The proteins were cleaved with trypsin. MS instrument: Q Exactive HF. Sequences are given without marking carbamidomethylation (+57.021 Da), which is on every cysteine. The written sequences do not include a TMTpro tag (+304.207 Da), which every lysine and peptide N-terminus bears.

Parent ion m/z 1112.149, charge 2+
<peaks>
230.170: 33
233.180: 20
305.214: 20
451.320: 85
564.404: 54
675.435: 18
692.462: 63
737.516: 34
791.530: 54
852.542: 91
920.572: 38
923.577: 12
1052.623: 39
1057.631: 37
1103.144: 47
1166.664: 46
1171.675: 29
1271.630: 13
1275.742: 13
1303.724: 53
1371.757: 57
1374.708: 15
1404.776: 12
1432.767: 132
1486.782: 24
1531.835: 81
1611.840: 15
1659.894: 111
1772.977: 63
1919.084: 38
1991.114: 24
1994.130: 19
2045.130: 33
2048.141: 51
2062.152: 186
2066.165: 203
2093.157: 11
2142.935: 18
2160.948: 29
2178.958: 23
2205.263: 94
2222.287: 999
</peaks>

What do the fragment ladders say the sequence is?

With m/z 1112.149 and charge 2+, the precursor has a neutral mass of 2222.283 Da.

The y ions, taken from the C-terminus, build up from water plus a proton (19.018):
y1 451.320: +432.302 = K(+304.21)
y2 564.404: +113.084 = L/I
y3 692.462: +128.058 = Q
y4 791.530: +99.068 = V
y5 920.572: +129.042 = E
y6 1057.631: +137.059 = H
y7 1171.675: +114.044 = N
y9 1371.757: +200.082 = a gap that fits A + E (order open)
y10 1486.782: +115.025 = D
Delta (MH+ - last y): 736.51 = K(+304.21) with the terminal +304.21

b ladder, starting at 1.007 for a proton, read from the N-terminus:
b1 737.516: +736.509 = K(+304.21) with the terminal +304.21
b2 852.542: +115.026 = D
b3 923.577: +71.035 = A
b4 1052.623: +129.046 = E
b5 1166.664: +114.041 = N
b6 1303.724: +137.060 = H
b7 1432.767: +129.043 = E
b8 1531.835: +99.068 = V
b9 1659.894: +128.059 = Q
b10 1772.977: +113.083 = L/I
What is left from the last b ion to MH+ less water: 432.30 = K(+304.21)

So the match is KDAENHEVQLK, and its mass works out to 2222.284 Da. Telling L from I takes more than these masses.

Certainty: 99%
Annotation: 305.214 [whole tag]; 451.320 [y1]; 564.404 [y2]; 675.435 [y3-NH3]; 692.462 [y3]; 737.516 [b1]; 791.530 [y4]; 852.542 [b2]; 920.572 [y5]; 923.577 [b3]; 1052.623 [b4]; 1057.631 [y6]; 1103.144 [prec-H2O^2+]; 1166.664 [b5]; 1171.675 [y7]; 1303.724 [b6]; 1371.757 [y9]; 1404.776 [a7]; 1432.767 [b7]; 1486.782 [y10]; 1531.835 [b8]; 1659.894 [b9]; 1772.977 [b10]